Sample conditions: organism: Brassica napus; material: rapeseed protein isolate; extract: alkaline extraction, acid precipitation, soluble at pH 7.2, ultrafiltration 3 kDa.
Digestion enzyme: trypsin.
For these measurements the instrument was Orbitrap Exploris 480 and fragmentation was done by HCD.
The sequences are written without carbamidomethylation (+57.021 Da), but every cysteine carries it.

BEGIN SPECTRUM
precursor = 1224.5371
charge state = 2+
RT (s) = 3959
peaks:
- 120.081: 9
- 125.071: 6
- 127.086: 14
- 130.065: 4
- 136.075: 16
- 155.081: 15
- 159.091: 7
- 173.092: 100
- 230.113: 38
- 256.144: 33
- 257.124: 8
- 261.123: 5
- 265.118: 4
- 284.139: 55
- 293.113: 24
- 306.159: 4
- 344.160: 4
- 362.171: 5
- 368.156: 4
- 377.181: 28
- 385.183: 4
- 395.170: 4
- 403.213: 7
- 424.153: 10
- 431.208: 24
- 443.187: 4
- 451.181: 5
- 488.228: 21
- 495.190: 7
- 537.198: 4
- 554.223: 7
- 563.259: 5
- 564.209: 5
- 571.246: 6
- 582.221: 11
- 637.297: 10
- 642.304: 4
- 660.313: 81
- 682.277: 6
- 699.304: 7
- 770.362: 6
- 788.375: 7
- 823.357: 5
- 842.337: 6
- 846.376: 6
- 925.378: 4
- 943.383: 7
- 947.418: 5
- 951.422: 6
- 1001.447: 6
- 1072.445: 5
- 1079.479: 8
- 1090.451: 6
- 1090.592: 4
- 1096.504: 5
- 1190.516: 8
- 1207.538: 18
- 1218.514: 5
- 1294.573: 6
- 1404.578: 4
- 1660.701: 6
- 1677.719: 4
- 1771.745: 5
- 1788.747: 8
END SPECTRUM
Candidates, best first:
1. YEMASPYTFQGEQQQPWFGPG, probability 0.99
Mods: none
Molecular formula: C113H150N26O34S
Mass error: +2.8 ppm
Explained intensity: 79%
Bonds covered: 15 of 20
Measured neutral mass: 2447.060 Da
Cleavage: one end was not made by the enzyme
Ion assignments: 173.09 -> y2 | 230.11 -> y3 | 377.18 -> y4 | 563.26 -> y5 | 660.31 -> y6 | 788.38 -> y7 | 293.11 -> b2 | 424.15 -> b3 | 495.19 -> b4 | 582.22 -> b5 | 842.34 -> b7 | 943.38 -> b8 | 1090.45 -> b9 | 1218.51 -> b10 | 1404.58 -> b12 | 1660.70 -> b14 | 1788.75 -> b15 | 155.08 -> y2-H2O | 564.21 -> b5-H2O | 925.38 -> b8-H2O | 1072.45 -> b9-H2O | 265.12 -> a2 | 554.22 -> a5 | 1190.52 -> a10 | 256.14 -> PW-CO internal | 257.12 -> QQ internal | 261.12 -> PY internal | 284.14 -> PW internal | 344.16 -> PYT-H2O internal | 362.17 -> PYT internal | 385.18 -> QQQ internal | 431.21 -> PWF internal | 443.19 -> QGEQ internal | 488.23 -> PWFG internal | 637.30 -> PYTFQ internal | 120.08 -> F immonium | 136.08 -> Y immonium | 159.09 -> W immonium